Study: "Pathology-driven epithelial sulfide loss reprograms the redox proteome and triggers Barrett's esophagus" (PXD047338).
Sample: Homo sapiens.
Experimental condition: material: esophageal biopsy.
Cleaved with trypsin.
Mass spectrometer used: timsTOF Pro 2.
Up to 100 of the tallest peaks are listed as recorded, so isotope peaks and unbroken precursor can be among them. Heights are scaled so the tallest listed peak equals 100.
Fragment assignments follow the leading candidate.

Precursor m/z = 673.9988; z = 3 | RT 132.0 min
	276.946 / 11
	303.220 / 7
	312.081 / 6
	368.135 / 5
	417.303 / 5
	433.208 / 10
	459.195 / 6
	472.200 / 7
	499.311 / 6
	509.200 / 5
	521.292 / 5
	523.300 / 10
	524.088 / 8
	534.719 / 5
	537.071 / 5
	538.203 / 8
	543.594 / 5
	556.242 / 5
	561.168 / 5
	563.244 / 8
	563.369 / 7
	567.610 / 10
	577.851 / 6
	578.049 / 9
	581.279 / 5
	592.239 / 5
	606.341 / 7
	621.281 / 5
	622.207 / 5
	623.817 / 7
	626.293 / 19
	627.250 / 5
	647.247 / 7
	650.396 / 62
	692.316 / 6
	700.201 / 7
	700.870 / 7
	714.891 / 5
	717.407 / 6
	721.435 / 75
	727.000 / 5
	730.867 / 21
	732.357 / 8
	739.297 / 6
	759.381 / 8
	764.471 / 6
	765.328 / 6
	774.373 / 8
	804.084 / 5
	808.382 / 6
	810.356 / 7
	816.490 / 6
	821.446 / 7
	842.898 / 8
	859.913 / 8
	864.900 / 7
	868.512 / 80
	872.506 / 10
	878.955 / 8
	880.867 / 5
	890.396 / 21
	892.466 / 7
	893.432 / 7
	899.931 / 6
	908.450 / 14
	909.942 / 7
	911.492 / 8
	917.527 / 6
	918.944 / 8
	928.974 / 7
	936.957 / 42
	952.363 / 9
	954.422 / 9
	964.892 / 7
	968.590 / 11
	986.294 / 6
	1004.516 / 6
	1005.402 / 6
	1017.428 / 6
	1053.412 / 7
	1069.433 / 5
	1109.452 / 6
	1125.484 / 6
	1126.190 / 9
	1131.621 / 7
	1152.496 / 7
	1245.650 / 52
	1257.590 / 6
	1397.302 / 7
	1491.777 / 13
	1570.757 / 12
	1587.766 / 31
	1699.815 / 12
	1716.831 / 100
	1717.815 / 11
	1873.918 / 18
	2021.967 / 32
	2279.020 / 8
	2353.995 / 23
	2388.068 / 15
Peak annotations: 563.37: y4 | 650.40: y5 | 721.44: y6 | 868.51: y7 | 1245.65: y10 | 1587.77: y13 | 1716.83: y14 | 908.45: y15++ | 936.96: y16++ | 433.21: b4 | 890.40: b8 | 1053.41: b9 | 1152.50: b10 | 1570.76: y13-NH3 | 1699.82: y14-NH3 | 899.93: y15-NH3++ | 472.20: internal VEQD
Interpretation: FGVEQDVDM[+31.9898]VFASFIRK (confidence 0.90)
Error: -1.3 ppm; Backbone bonds with an ion: 11 of 16; Protein match: Pyruvate kinase PKM (PKM, P14618); Protein positions: 231-247; Stretches of unproven order: Q5-V7, F14-K17